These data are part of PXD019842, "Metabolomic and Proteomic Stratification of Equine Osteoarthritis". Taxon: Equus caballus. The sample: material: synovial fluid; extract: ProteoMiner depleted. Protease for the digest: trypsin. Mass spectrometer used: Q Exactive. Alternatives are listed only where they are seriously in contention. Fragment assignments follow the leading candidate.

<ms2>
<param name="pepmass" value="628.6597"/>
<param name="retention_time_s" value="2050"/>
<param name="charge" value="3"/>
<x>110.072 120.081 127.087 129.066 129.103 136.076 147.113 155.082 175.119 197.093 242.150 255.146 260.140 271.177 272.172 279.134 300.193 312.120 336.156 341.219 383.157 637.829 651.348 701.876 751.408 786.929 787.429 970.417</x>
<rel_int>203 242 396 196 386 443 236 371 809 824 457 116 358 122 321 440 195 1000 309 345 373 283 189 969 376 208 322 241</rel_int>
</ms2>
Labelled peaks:
147.113	y_1
651.348	y_11++
701.876	y_12++
751.408	y_13++
786.929	y_14++
197.093	b_2
312.120	b_3
383.157	b_4
129.103	y_1-H2O
787.429	y_14++ iso1
Call: VN(-nh3)DAVTNDRVQTTRPSK, probability 40% / something else, probability 60%
Neutral mass: 1882.957 Da